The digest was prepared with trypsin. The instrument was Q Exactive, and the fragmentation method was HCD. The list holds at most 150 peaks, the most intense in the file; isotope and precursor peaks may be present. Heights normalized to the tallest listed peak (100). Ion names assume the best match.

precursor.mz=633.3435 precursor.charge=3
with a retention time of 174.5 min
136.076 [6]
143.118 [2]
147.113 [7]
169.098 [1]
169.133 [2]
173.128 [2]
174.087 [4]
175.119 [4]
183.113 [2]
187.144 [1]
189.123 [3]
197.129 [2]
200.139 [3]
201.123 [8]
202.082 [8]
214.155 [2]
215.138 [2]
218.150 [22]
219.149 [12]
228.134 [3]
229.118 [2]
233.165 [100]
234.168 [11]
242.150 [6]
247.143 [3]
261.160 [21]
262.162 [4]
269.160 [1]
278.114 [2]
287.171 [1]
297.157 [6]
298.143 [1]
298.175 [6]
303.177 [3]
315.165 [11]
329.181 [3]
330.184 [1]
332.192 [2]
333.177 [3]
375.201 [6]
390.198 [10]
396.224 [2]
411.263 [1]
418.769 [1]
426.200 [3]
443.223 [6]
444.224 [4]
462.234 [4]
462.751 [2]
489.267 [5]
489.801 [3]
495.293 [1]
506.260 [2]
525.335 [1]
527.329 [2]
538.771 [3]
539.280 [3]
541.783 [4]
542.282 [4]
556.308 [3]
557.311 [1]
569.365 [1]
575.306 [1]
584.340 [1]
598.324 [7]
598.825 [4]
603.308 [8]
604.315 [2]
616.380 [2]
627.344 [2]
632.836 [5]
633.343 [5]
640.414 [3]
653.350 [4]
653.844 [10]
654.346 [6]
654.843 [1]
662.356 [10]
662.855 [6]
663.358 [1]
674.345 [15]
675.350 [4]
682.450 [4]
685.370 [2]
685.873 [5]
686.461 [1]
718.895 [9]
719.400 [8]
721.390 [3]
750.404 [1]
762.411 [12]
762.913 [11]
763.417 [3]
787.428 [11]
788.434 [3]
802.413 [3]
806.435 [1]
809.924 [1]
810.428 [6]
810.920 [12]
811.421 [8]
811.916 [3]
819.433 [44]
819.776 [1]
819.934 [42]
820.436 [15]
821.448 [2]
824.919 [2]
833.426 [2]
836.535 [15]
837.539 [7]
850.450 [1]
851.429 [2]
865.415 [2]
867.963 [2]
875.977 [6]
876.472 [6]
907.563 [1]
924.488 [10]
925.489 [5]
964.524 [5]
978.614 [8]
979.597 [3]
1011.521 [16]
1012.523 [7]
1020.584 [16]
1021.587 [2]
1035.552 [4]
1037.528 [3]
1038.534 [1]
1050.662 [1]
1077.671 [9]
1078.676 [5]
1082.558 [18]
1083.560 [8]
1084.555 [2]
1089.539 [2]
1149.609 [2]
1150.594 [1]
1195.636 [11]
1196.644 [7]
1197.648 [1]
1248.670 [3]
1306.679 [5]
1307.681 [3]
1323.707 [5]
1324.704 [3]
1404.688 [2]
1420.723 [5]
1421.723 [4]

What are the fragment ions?
147.113 y1, 174.087 internal NS-CO, 200.139 y2-H2O, 201.123 y2-NH3, 202.082 internal NS, 214.155 internal LQ-CO, 218.150 y2, 228.134 internal IN, 233.165 a2, 234.168 a2 M+1, 242.150 internal LQ, 261.160 b2, 262.162 b2 M+1, 315.165 y3-H2O, 329.181 internal SLQ, 330.184 internal SLQ M+1, 333.177 y3, 375.201 b3, 390.198 y4, 443.223 internal NSLQ, 462.234 b4, 462.751 y9²⁺, 489.267 y5, 506.260 y10²⁺, 541.783 y11²⁺, 542.282 y11²⁺ M+1, 598.324 y12²⁺, 598.825 y12²⁺ M+1, 603.308 y6, 604.315 y6 M+1, 627.344 precursor-H2O³⁺, 633.343 precursor³⁺, 653.350 y13-H2O²⁺, 653.844 y13-NH3²⁺, 654.346 y13-NH3²⁺ M+1, 654.843 y13-NH3²⁺ M+2, 662.356 y13²⁺, 662.855 y13²⁺ M+1, 663.358 y13²⁺ M+2, 674.345 y7, 675.350 y7 M+1, 685.370 b6-H2O, 718.895 y14²⁺, 719.400 y14²⁺ M+1, 762.411 y15²⁺, 762.913 y15²⁺ M+1, 763.417 y15²⁺ M+2, 787.428 y8, 788.434 y8 M+1, 810.428 y16-H2O²⁺, 810.920 y16-NH3²⁺, 811.421 y16-NH3²⁺ M+1, 811.916 y16-NH3²⁺ M+2, 819.433 y16²⁺, 819.934 y16²⁺ M+1, 820.436 y16²⁺ M+2, 875.977 y17²⁺, 876.472 y17²⁺ M+1, 924.488 y9, 925.489 y9 M+1, 1011.521 y10, 1012.523 y10 M+1, 1082.558 y11, 1083.560 y11 M+1, 1084.555 y11 M+2, 1195.636 y12, 1196.644 y12 M+1, 1197.648 y12 M+2, 1306.679 y13-NH3, 1307.681 y13-NH3 M+1, 1323.707 y13, 1324.704 y13 M+1

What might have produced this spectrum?
FINSLQLASHLANVGDAK
Reliability: high